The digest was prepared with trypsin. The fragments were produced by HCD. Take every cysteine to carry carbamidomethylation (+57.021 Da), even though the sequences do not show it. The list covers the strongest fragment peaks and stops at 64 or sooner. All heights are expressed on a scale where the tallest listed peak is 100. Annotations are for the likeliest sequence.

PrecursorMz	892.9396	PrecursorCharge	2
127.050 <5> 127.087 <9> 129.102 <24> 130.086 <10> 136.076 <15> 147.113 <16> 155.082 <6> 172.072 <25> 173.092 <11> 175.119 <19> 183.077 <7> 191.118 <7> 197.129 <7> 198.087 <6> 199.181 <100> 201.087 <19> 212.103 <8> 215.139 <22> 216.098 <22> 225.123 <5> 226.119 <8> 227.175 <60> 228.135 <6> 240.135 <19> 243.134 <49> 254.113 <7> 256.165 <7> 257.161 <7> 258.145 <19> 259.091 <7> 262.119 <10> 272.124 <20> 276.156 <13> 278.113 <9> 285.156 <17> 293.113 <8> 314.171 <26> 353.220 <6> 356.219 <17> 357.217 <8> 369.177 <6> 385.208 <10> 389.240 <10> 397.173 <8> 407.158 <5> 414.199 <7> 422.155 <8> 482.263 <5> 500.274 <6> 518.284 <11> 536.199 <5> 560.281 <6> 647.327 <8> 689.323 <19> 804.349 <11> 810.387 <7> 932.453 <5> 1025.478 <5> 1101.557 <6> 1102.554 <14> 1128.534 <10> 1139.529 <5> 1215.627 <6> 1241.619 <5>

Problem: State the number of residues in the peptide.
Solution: It has 15 residues.

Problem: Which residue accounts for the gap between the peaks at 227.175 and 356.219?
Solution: It works out to 129.044, which fits glutamate (E) (residue mass 129.043).

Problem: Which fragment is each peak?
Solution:
- y(1) +K, 147.11
- y(2) +E, 276.16
- y(3) +I, 389.24
- y(4) +E, 518.28
- y(5) +E, 647.33
- y(6) +Y, 810.39
- b(2) +IL, 227.18
- b(3) +E, 356.22
- y(1)-H2O, 129.10
- y(1)-NH3, 130.09
- y(2)-H2O, 258.15
- y(4)-H2O, 500.27
- a(2), 199.18
- internal EAA-H2O, 254.11
- internal EAA, 272.12
- internal LEA, 314.17
- internal LEAA, 385.21
- internal YEE, 422.16
- Imm-Y, 136.08

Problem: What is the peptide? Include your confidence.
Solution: ILEAAFNTDYEEIEK
Conf.: strong, 90%

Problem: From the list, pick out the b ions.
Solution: b2 and b3.

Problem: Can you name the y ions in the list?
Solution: y1, y2, y3, y4, y5 and y6.